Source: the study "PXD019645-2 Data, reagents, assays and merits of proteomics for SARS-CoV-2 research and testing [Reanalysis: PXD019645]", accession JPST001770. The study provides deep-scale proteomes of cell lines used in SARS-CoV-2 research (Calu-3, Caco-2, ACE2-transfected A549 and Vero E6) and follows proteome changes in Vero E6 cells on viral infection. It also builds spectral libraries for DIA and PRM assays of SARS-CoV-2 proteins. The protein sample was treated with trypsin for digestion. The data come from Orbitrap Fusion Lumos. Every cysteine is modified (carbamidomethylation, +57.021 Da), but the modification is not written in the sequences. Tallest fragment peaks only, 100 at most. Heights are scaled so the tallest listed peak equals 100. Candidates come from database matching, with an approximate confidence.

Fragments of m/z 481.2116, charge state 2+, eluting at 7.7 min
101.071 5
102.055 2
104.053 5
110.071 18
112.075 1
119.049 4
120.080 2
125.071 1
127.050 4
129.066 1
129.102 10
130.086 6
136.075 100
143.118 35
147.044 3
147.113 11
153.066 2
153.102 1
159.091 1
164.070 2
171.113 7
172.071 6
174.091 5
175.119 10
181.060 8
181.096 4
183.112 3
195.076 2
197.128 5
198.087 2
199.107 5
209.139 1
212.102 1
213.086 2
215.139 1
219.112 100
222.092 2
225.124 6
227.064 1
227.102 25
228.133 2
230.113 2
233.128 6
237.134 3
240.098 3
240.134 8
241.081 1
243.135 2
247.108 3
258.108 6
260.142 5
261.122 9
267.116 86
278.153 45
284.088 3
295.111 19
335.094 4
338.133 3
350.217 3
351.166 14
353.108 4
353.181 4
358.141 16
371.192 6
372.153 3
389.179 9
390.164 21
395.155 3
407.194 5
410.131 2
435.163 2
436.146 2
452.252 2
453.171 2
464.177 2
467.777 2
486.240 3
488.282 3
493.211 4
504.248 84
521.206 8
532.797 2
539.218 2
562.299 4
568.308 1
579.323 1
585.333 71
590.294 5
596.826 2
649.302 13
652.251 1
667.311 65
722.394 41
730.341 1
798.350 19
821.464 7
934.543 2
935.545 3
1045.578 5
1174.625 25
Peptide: YMYPEMK
Certainty: almost certain
Molecular formula: C44H64N8O12S2
Mass error: +0.1 ppm
Backbone bonds with an ion: 6 of 6
Neutral mass: 960.409 Da
Interpreted peaks: 102.06: immonium E | 104.05: immonium M | 129.10: y1-18 | 130.09: y1-17 | 136.08: immonium Y | 147.11: y1 | 199.11: internal-PE-28 | 227.10: internal-PE | 233.13: internal-YP-28 | 260.14: y2-18 | 261.12: internal-YP | 267.12: a2 | 278.15: y2 | 295.11: b2 | 358.14: internal-PEM | 390.16: y3-17 | 407.19: y3 | 486.24: y4-18 | 504.25: y4 | 521.21: internal-MYPE | 649.30: y5-18 | 667.31: y5 | 798.35: y6